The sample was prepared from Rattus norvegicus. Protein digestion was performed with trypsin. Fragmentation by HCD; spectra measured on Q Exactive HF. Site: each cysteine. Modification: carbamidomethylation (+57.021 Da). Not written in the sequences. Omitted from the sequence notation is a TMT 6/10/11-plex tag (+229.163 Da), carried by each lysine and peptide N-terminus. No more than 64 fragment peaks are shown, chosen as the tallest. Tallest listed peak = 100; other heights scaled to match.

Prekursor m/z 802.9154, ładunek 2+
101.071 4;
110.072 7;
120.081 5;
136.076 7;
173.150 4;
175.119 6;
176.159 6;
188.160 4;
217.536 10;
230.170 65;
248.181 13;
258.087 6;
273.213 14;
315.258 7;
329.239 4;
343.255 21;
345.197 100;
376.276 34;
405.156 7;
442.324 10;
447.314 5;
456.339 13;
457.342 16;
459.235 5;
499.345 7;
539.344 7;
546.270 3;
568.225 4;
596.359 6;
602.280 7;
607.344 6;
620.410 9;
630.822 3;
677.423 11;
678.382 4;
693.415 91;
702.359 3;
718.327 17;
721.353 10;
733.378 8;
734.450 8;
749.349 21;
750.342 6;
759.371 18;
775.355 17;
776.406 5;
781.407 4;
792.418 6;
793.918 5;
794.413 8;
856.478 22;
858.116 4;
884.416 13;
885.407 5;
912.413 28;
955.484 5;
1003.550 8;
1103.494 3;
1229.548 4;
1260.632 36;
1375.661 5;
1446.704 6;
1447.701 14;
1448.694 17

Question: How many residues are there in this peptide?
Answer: Its length is 9 residues.

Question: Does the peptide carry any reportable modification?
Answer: Nope.

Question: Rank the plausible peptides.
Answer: DPCFYPGYK
Estimated confidence: 99%
Not ruled out: nothing close

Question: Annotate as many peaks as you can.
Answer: [(376.276, "y1"), (539.344, "y2"), (596.359, "y3"), (693.415, "y4"), (856.478, "y5"), (1003.550, "y6"), (1260.632, "y8"), (630.822, "y8 2+"), (345.197, "b1"), (602.280, "b3"), (749.349, "b4"), (912.413, "b5"), (1229.548, "b8"), (721.353, "a4"), (884.416, "a5"), (568.225, "internal-PCFY"), (120.081, "imm F"), (136.076, "imm Y"), (230.170, "intact tag")]